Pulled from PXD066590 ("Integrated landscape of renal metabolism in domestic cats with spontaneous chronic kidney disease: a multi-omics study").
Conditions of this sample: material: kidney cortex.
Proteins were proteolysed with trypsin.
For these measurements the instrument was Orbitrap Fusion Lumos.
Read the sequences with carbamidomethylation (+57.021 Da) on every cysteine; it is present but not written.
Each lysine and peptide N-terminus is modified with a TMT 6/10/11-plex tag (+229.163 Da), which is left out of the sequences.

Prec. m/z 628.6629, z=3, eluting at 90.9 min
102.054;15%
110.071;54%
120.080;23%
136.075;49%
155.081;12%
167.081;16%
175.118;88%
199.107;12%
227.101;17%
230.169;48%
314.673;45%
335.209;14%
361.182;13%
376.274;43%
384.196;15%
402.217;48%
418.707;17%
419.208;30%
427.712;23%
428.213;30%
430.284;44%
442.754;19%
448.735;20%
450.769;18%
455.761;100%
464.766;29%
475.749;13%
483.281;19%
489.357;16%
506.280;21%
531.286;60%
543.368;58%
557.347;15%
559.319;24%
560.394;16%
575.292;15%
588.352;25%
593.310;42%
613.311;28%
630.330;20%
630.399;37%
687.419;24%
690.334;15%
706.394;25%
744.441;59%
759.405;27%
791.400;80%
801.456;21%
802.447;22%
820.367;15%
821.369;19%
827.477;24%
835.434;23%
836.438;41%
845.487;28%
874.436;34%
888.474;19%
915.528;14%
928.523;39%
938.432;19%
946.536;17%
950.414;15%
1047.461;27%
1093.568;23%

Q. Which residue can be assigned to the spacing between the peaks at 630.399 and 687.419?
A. Peak-to-peak difference 57.020; matches glycine (G), residue mass 57.021.

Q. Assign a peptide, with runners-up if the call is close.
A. TVLSGGTTM[+15.9949]YPGIADR
Match probability: 99%

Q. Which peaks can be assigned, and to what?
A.
Imm-Y: 136.075
y1: 175.118
cleaved tag: 230.169
y6^2+: 314.673
y3: 361.182
b2: 430.284
y5: 531.286
b3: 543.368
b4: 630.399
b5: 687.419
b6: 744.441
y7: 791.400
b7-H2O: 827.477
b7: 845.487
y8-CH4SO: 874.436
b8-H2O: 928.523
y8: 938.432
b8: 946.536
b9: 1093.568

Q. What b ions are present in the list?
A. b2, b3, b4, b5, b6, b7, b8 and b9.

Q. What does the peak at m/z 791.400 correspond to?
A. m/z 791.400 represents y7, namely the last 7 residues (YPGIADR), charge 1+.

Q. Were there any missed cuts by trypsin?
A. No.